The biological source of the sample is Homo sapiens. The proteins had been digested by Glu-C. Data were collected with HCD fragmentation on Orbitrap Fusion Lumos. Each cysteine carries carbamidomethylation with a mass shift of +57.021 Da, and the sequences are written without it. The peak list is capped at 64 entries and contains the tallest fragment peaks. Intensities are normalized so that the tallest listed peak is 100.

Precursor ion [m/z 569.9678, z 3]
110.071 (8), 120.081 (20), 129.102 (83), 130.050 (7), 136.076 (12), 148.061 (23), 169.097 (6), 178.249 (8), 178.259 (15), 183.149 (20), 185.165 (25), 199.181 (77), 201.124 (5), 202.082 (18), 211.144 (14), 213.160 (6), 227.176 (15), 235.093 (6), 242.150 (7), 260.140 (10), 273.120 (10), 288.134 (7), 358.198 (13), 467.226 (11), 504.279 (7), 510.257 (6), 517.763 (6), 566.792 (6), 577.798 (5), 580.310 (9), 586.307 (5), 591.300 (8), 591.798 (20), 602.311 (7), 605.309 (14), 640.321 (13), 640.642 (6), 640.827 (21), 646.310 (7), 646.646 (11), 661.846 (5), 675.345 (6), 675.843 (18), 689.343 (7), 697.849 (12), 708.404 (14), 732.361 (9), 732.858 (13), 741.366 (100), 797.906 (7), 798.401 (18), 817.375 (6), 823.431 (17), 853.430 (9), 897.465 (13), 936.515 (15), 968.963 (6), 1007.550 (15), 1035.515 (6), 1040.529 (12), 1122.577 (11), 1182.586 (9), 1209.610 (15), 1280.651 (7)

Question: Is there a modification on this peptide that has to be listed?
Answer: Negative.

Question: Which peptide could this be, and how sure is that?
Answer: LISNASDALDKIRYE (firm, 99%)

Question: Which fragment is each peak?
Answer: 148.06 [y1], 467.23 [y3], 580.31 [y4], 708.40 [y5], 823.43 [y6], 936.52 [y7], 1007.55 [y8], 504.28 [y8 2+], 1122.58 [y9], 1209.61 [y10], 605.31 [y10 2+], 1280.65 [y11], 640.83 [y11 2+], 697.85 [y12 2+], 741.37 [y13 2+], 797.91 [y14 2+], 227.18 [b2], 130.05 [y1-H2O], 689.34 [y12-NH3 2+], 732.36 [y13-H2O 2+], 732.86 [y13-NH3 2+], 199.18 [a2], 201.12 [IS internal], 202.08 [SN internal], 273.12 [SNA internal], 136.08 [immonium Y]

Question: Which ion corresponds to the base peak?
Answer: m/z 741.366, ion y13 2+, the last 13 residues (SNASDALDKIRYE), charge 2+.

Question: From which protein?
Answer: Heat shock protein HSP 90-beta (HSP90AB1, P08238), residues 43 to 57 (other genes whose proteins hold it: 3).

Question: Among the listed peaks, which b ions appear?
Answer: b2.